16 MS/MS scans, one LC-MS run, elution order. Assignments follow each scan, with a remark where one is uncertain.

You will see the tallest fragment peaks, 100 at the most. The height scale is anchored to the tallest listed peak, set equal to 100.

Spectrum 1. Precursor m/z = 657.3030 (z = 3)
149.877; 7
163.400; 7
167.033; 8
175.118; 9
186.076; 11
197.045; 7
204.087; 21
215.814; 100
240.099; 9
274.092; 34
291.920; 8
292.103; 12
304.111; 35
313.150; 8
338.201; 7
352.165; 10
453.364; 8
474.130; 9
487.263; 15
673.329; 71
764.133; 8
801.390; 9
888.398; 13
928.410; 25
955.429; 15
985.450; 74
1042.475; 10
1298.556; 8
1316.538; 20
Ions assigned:
y1 175.118
y7 673.329
y9 801.390
y12 1042.475
b10 928.410
b11 985.450
internal AGPS 313.150
Hits:
- SGDRGETGPAGPSGAP[+15.9949]GP[+15.9949]AGSR: outside chance
Measured neutral mass: 1968.887 Da

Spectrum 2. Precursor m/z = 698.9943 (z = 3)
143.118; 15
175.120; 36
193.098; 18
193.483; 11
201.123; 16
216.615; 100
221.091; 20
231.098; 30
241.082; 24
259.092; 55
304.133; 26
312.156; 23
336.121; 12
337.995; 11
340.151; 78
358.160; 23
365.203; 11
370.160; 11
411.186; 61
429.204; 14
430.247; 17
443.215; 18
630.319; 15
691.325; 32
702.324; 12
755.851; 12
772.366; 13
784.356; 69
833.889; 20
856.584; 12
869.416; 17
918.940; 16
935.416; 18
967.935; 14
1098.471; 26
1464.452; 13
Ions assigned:
y1 175.120
y4 430.247
y6 630.319
y14^2 691.325
y15^2 755.851
y16^2 784.356
y17^2 833.889
y18^2 869.416
y19^2 918.940
b2 259.092
b3 358.160
b4 429.204
b2-H2O 241.082
b3-H2O 340.151
b4-H2O 411.186
a2 231.098
Hits:
- EEVAVGEGPGPRGDDAETGPR: probable
Molecular formula: C85H135N27O35
Bond coverage: 9 of 20
Measured neutral mass: 2093.961 Da

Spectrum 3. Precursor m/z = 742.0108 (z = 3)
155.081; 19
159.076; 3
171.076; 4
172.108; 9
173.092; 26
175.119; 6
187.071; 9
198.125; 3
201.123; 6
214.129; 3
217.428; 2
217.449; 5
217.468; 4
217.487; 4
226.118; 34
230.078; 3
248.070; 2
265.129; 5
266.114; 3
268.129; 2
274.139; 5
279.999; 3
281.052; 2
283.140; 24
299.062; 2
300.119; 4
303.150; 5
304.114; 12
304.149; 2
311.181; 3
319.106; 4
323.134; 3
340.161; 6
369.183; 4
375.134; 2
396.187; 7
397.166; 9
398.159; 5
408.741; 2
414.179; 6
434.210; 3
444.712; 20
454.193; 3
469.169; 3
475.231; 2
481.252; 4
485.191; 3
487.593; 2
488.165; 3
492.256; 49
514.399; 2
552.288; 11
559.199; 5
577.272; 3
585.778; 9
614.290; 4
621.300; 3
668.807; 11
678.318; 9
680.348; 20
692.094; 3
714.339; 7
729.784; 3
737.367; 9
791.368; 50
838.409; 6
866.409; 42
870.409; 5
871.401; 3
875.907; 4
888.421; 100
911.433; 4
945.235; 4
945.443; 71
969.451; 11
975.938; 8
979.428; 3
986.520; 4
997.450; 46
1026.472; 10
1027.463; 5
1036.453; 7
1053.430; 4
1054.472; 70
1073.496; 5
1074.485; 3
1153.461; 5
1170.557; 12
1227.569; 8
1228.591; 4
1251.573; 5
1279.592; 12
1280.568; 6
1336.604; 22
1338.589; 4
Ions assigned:
y1 175.119
y4 492.256
y5 621.300
y6 678.318
y7 791.368
y7^2 396.187
y8 888.421
y8^2 444.712
y9 945.443
y10 1073.496
y11 1170.557
y11^2 585.778
y12 1227.569
y12^2 614.290
b2 214.129
b3 311.181
b5 481.252
b6 552.288
b7 680.348
b8 737.367
b8^2 369.183
b9 866.409
b10 997.450
b11 1054.472
b13 1279.592
b14 1336.604
b14^2 668.807
y4-NH3 475.231
y8-H2O 870.409
y8-NH3 871.401
y11-NH3^2 577.272
b10-H2O 979.428
b11-H2O 1036.453
a10 969.451
a11 1026.472
internal GP 155.081
internal GE-CO 159.076
internal P[+15.9949]G 171.076
internal GE 187.071
internal PQ-CO 198.125
internal PQ 226.118
internal GPP[+15.9949] 268.129
internal GPQ 283.140
internal P[+15.9949]GE 300.119
internal GPQG 340.161
internal GEMG 375.134
internal MGPQ 414.179
Hits:
- RGPP[+15.9949]GAQGEMGPQGPP[+15.9949]GEP[+15.9949]GFR: favoured
Measured neutral mass: 2223.011 Da

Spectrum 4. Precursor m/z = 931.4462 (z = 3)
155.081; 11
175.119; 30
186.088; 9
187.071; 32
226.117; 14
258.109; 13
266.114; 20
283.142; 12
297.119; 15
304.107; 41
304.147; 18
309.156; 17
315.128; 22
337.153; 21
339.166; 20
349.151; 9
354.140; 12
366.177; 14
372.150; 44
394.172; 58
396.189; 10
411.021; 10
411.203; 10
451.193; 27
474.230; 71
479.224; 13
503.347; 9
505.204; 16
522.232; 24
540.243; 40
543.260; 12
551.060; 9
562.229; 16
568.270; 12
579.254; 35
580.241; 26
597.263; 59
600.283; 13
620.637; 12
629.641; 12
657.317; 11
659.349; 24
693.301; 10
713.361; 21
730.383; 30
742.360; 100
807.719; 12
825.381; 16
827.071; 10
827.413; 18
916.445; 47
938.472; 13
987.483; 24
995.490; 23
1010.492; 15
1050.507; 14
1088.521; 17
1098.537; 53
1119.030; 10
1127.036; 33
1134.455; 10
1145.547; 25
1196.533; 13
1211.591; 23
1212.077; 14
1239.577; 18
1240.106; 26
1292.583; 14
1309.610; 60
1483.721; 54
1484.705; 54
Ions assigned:
y1 175.119
y4 474.230
y6 659.349
y7 730.383
y9 916.445
y10 987.483
y11 1088.521
y12 1145.547
y14^2 657.317
y16 1483.721
y16^2 742.360
y18^2 827.413
y23^2 1098.537
y24^2 1127.036
b2 187.071
b3 315.128
b4 372.150
b6 540.243
b7 597.263
b13 1196.533
b14 1309.610
y7-NH3 713.361
y13-NH3^2 600.283
b3-H2O 297.119
b4-H2O 354.140
b5-H2O 451.193
b6-H2O 522.232
b7-H2O 579.254
b7-NH3 580.241
b14-NH3 1292.583
internal GP 155.081
internal QG 186.088
internal GPA 226.117
internal EQ 258.109
internal QGP 283.142
internal AGPP[+15.9949] 339.166
internal P[+15.9949]GPAG 396.189
Hits:
- GEQGPAGPP[+15.9949]GFQGLP[+15.9949]GPAGTAGEAGKP[+15.9949]GER: favoured
Measured neutral mass: 2791.317 Da

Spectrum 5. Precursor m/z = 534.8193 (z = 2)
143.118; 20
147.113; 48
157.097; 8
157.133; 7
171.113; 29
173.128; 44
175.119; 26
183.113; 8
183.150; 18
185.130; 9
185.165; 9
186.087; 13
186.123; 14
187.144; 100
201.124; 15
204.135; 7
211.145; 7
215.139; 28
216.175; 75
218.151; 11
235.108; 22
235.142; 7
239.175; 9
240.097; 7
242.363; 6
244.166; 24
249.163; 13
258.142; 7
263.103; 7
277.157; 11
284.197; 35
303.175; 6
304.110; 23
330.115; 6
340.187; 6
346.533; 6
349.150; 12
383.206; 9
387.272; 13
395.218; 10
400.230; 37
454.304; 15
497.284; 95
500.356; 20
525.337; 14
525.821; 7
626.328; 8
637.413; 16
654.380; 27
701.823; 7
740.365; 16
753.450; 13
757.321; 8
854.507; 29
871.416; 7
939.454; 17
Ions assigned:
y1 147.113
y2 244.166
y4 454.304
y5 525.337
y6 654.380
y7 753.450
y8 854.507
b2 215.139
a2 187.144
parent-H2O^2 525.821
Hits:
- TLTVEAPLPK: secure
Molecular formula: C49H85N11O15
Bond coverage: 7 of 9
Measured neutral mass: 1067.624 Da

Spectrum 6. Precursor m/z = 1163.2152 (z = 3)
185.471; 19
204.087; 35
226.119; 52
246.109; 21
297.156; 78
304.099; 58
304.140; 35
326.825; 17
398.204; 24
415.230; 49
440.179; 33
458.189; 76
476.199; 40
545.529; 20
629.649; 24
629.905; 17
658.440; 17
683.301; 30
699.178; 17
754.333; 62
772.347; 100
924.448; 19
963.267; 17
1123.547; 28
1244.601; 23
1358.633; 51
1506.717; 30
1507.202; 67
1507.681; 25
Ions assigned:
y4 415.230
y19^2 924.448
y27^2 1244.601
y32^2 1506.717
b3 246.109
b5 476.199
b8 772.347
y4-NH3 398.204
b5-H2O 458.189
b7-H2O 683.301
b8-H2O 754.333
internal PQ 226.119
internal PQA 297.156
Hits:
- TGSETPQAPMSGVGPVSGGPGGFGR[+14.0157]GSQGANFEGPNK: outside chance
Measured neutral mass: 3486.624 Da

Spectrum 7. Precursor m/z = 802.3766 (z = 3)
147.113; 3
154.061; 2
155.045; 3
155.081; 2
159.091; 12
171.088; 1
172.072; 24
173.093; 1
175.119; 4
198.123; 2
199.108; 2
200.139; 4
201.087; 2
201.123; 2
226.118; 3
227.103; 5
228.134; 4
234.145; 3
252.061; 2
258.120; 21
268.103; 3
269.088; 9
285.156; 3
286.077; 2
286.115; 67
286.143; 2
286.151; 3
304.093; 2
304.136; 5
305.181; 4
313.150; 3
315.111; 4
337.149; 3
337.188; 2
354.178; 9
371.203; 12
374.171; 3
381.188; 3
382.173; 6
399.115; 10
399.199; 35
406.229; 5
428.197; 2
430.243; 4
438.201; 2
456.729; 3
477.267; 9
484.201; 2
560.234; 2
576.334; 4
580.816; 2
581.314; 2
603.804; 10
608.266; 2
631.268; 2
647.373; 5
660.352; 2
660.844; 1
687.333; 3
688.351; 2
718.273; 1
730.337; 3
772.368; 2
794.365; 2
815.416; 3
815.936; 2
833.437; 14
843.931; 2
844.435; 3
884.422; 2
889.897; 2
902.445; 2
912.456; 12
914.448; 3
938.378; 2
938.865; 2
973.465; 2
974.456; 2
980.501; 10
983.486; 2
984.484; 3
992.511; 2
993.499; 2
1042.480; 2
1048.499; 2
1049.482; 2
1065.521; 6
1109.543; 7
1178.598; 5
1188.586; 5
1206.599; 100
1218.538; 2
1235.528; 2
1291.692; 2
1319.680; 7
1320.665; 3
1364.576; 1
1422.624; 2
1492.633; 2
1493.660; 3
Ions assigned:
y1 175.119
y4 430.243
y6 687.333
y7 815.416
y8 912.456
y8^2 456.729
y9 983.486
b2 201.087
b10 1049.482
b11 1235.528
b13 1492.633
y7-H2O^2 399.199
b11-NH3 1218.538
a2 173.093
Imm-W 159.091
y9 13C 984.484
Hits:
- EASASGFRDQWWAPQEQPSAR as its M+1 isotope: outside chance
Measured neutral mass: 2404.108 Da (M+1 peak)

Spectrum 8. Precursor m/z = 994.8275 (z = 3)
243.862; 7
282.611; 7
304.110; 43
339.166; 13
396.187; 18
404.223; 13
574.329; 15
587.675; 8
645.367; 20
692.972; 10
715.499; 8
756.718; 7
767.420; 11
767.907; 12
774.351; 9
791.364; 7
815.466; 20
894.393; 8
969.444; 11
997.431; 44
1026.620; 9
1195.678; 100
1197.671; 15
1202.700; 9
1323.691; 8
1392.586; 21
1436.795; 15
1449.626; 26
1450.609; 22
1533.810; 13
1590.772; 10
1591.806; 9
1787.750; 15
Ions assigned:
y4 404.223
y6 574.329
y7 645.367
y9 815.466
y13 1195.678
y16 1436.795
y17 1533.810
y17^2 767.420
b11 997.431
b16 1449.626
b20^2 894.393
internal AP[+15.9949]GP 339.166
internal P[+15.9949]GPQ 396.187
Hits:
- GDSGPP[+15.9949]GERGAP[+15.9949]GPQGPP[+15.9949]GAP[+15.9949]GPLGIAGLTGAR: outside chance
Measured neutral mass: 2981.461 Da

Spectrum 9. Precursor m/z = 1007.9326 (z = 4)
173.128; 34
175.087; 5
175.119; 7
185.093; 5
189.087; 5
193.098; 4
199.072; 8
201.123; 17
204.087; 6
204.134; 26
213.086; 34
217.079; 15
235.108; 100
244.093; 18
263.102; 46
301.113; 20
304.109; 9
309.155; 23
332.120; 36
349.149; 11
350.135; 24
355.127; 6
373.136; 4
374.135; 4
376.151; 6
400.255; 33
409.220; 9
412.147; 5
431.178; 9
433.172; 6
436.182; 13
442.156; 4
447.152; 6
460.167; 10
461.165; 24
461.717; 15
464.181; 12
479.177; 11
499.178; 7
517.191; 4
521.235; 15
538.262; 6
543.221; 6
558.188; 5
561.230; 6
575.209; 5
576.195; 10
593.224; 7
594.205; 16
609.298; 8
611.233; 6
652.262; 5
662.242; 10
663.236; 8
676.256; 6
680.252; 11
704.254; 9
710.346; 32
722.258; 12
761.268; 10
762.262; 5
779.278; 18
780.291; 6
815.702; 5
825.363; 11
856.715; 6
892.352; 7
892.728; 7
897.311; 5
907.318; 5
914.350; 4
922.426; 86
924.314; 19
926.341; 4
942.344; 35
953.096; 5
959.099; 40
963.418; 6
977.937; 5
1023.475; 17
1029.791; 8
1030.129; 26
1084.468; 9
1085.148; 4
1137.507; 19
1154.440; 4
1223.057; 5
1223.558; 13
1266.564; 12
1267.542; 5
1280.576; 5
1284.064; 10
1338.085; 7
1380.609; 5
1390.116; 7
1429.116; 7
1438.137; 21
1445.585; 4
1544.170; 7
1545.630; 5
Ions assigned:
y1 175.119
y3 409.220
y4 538.262
y5 609.298
y6 710.346
y8 922.426
y8^2 461.717
y9 1023.475
y10 1137.507
y11 1266.564
b2 263.102
b3 350.135
b4 479.177
b5 594.205
b6 722.258
b7 779.278
b8 942.344
y4-NH3 521.235
y25-NH3^2 1380.609
y26-NH3^2 1429.116
b3-H2O 332.120
b4-H2O 461.165
b5-H2O 576.195
b6-H2O 704.254
b7-H2O 761.268
b7-NH3 762.262
a2 235.108
a8 914.350
internal PD-CO 185.093
internal PD 213.086
internal DQ 244.093
internal DQG 301.113
internal PPN 309.155
internal QGY 349.149
internal EDQ-H2O 355.127
internal EDQ 373.136
internal YPD 376.151
internal GYPD 433.172
internal SEDQ 460.167
internal DQGY 464.181
Hits:
- DFSEDQGYPDPPNPC[+57.0215]PVGKTDDGC[+57.0215]LENTPDTAEFSR as its M+1 isotope: favoured
- DFSEDQGYPDPPN[+0.9840]PC[+57.0215]PVGKTDDGC[+57.0215]LENTPDTAEFSR: outside chance
Measured neutral mass: 4027.701 Da (M+1 peak)

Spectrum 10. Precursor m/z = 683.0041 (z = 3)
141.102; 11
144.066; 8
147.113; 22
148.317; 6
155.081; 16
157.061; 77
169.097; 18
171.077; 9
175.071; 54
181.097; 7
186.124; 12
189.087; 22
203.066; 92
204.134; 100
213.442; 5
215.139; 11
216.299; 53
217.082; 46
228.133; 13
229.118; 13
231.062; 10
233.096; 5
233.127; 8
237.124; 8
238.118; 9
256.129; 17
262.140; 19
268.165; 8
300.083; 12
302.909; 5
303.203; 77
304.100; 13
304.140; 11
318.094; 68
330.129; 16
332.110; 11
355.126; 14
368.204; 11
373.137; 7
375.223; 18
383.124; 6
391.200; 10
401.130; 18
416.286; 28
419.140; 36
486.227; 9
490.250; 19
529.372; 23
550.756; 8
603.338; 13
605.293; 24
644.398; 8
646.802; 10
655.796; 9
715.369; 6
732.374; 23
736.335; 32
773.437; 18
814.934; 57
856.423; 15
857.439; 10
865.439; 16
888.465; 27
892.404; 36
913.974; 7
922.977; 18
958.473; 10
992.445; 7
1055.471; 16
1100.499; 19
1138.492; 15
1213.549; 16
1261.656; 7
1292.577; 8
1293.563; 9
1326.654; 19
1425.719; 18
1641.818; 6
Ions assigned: none
Hits: no confident match
Measured neutral mass: 2045.990 Da

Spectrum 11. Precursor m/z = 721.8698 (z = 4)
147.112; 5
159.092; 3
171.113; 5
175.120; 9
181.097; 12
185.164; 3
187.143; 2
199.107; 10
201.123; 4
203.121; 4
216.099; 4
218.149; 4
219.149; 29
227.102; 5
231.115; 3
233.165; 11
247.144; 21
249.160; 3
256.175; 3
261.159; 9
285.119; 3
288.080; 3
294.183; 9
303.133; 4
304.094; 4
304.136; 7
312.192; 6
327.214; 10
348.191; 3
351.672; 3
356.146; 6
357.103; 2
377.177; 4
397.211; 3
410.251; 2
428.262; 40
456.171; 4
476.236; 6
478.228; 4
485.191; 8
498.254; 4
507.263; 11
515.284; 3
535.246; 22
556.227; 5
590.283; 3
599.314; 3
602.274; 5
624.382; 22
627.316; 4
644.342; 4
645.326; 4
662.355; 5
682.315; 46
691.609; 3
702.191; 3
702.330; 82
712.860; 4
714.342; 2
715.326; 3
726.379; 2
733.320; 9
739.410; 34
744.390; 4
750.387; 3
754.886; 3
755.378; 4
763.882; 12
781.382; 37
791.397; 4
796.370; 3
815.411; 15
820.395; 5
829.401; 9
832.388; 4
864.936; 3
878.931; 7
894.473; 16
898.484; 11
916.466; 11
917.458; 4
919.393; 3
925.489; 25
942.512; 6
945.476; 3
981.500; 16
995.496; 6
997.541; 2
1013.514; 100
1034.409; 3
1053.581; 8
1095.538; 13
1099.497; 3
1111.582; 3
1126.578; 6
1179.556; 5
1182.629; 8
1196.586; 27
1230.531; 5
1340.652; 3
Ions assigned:
y1 147.112
y2 218.149
y4 476.236
y6 702.330
y6^2 351.672
b2 256.175
b3 327.214
b4 428.262
b6 624.382
b7 739.410
b8 925.489
b9 1053.581
b12 1340.652
b13^2 714.342
b14^2 763.882
y2-NH3 201.123
b4-H2O 410.251
b22-NH3^2 1196.586
internal N[+0.9840]GD 288.080
internal LPT-H2O 294.183
internal LPT 312.192
internal PEE 356.146
internal PEEE 485.191
internal PEEEA 556.227
Imm-W 159.092
Hits:
- RVATPVDWKN[+0.9840]GDSVM[+15.9949]VLPTVPEEEAK: favoured
- RVATPVDWKNGDSVM[+15.9949]VLPTVPEEEAK as its M+1 isotope: outside chance
Measured neutral mass: 2883.450 Da

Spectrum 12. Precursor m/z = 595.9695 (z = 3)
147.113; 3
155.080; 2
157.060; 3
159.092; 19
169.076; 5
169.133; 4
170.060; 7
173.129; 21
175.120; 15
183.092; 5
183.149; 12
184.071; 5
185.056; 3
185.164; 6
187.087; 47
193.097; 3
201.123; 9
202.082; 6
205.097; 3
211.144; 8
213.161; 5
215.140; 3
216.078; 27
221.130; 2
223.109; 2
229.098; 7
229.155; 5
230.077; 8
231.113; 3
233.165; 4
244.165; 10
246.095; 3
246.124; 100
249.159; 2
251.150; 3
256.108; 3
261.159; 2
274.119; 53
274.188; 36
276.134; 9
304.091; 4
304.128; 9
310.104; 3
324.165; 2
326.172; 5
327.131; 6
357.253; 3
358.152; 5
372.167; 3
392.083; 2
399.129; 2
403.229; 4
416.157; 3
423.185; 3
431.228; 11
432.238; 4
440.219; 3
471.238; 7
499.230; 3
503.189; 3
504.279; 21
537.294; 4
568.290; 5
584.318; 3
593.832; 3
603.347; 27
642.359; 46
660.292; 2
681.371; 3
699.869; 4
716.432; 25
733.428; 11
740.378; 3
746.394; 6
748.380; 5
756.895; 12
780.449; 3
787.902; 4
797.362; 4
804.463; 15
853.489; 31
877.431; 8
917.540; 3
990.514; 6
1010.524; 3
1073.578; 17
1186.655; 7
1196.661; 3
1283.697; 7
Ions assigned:
y1 175.120
y2 274.188
y3 403.229
y4 504.279
y5 603.347
y6 716.432
y8 1073.578
y8^2 537.294
y9 1186.655
y9^2 593.832
y10 1283.697
y10^2 642.359
y11^2 699.869
y12^2 756.895
b2 274.119
b4 503.189
y12-NH3^2 748.380
b2-H2O 256.108
a2 246.124
internal VT-CO 173.129
internal PL-CO 183.149
internal LV-CO 185.164
internal VT 201.123
internal ND-CO 202.082
internal PL 211.144
internal LV 213.161
internal ND 230.077
internal DPL 326.172
internal NDP 327.131
internal YH[+57.0215] 358.152
internal WND 416.157
internal LYH[+57.0215] 471.238
internal PLYH[+57.0215] 568.290
internal LYH[+57.0215]L 584.318
internal PLYH[+57.0215]L 681.371
Imm-W 159.092
Hits:
- SWNDPLYH[+57.0215]LVTEVR: outside chance
Measured neutral mass: 1784.887 Da

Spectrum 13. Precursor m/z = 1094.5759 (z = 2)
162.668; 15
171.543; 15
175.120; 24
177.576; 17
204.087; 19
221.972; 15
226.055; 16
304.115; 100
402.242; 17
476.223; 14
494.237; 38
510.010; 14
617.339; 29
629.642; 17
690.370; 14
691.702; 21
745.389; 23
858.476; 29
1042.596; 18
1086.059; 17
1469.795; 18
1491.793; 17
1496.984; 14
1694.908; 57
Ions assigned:
y1 175.120
y3 402.242
y6 617.339
y7 745.389
y8 858.476
y10 1042.596
y14 1469.795
y16 1694.908
b5 494.237
b5-H2O 476.223
parent-NH3^2 1086.059
Hits:
- PNGPQPQADLQALLQSGAQVR: probable
Molecular formula: C93H154N30O31
Bond coverage: 8 of 20
Measured neutral mass: 2187.137 Da

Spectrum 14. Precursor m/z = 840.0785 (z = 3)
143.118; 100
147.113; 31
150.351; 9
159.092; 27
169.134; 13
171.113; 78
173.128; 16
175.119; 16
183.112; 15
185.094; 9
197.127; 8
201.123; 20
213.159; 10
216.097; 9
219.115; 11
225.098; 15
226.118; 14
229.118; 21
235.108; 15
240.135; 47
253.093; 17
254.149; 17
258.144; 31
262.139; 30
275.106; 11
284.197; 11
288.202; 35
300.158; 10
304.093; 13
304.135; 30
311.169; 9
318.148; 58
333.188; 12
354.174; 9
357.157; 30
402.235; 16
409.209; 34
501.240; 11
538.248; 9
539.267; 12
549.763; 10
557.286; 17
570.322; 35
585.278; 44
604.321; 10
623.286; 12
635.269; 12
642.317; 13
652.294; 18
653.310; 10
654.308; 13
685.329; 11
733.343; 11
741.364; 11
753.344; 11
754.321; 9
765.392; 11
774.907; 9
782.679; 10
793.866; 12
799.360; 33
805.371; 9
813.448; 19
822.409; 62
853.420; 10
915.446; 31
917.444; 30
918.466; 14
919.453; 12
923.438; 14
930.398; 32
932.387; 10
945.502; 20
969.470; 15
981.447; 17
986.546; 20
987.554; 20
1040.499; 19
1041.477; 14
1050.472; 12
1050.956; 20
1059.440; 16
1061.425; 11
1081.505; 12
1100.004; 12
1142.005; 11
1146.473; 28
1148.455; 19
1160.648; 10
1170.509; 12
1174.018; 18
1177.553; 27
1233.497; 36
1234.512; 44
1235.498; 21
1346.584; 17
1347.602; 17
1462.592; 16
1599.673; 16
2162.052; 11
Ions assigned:
y1 175.119
y9 969.470
y10 1040.499
y11 1177.553
y15^2 822.409
y16^2 915.446
b3 258.144
b6 557.286
b3-H2O 240.135
b10-H2O 1081.505
b17-H2O^2 923.438
Imm-W 159.092
Hits:
- GSILDAMWPQQLHASEVTSSGFR as its M+1 isotope: probable
Molecular formula: C110H169N31O35S
Bond coverage: 8 of 22
Measured neutral mass: 2517.214 Da (M+1 peak)

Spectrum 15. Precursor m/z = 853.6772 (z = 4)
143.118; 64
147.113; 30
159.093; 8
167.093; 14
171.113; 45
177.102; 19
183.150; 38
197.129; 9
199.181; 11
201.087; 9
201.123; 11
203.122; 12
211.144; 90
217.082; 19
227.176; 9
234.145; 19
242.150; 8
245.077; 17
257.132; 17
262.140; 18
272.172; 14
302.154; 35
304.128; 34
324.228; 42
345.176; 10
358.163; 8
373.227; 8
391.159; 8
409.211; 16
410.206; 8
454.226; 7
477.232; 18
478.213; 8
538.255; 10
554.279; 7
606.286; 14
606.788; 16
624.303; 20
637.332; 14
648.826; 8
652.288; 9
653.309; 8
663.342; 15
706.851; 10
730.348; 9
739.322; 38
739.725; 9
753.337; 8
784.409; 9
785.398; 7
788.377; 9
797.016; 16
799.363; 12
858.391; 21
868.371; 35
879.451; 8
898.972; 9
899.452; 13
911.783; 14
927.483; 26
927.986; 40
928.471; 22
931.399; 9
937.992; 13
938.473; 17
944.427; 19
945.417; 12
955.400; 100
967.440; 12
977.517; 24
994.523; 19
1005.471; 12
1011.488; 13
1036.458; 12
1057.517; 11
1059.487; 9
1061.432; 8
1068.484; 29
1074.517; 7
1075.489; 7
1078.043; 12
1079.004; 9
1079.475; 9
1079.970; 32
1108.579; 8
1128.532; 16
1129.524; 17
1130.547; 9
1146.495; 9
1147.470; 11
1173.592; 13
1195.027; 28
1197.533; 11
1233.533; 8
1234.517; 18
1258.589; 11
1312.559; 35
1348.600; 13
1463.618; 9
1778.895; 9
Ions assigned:
y1 147.113
y4 454.226
y16^2 898.972
y17^2 927.483
y22^3 785.398
b2 217.082
b5 538.255
b6 637.332
b7 784.409
b8 944.427
b9 1057.517
b10 1128.532
y16-H2O 1778.895
b15-NH3^2 799.363
y17^2 13C 927.986
Hits:
- DTLHAVFC[+57.0215]LAENSVGPNATRPDDIHLLYSGK as its M+1 isotope: favoured
- DTLHAVFC[+57.0215]LAENSVGPN[+0.9840]ATRPDDIHLLYSGK: outside chance
Measured neutral mass: 3410.680 Da (M+1 peak)

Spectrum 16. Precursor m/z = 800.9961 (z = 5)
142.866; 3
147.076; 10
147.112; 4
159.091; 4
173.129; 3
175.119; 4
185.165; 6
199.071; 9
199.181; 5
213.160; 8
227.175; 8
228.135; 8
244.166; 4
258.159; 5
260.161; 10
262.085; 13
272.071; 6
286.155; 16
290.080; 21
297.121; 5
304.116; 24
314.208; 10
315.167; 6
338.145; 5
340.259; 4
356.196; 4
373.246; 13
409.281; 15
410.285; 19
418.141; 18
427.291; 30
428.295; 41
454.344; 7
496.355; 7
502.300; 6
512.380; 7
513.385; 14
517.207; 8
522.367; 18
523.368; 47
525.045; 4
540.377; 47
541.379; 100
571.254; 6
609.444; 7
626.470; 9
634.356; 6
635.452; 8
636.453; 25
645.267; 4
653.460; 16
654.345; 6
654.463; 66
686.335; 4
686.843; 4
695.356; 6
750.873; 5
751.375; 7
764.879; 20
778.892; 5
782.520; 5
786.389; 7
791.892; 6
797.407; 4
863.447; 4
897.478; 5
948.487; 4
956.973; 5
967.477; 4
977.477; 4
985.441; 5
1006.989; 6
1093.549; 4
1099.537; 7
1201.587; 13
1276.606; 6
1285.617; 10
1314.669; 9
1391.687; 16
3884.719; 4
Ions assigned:
y1 175.119
y4 502.300
y11^2 634.356
y15^2 863.447
b2 290.080
b3 418.141
b4 517.207
b5 645.267
y2-H2O 286.155
b2-H2O 272.071
a2 262.085
Imm-W 159.091
Hits:
- C[+57.0215]EQVQPGYFRPFLDHLTWEAEEPRGQVLDVVER as its M+1 isotope: probable
Molecular formula: C179H267N49O54S
Bond coverage: 8 of 32
Measured neutral mass: 3999.944 Da (M+1 peak)

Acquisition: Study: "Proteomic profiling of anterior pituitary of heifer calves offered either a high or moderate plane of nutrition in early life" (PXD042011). In terms of species, the sample is from Bos taurus. Recorded for this sample: material: anterior pituitary; time: 21 weeks of age. Protein digestion was performed with trypsin. Acquisition details: instrument Q Exactive HF, fragmentation HCD.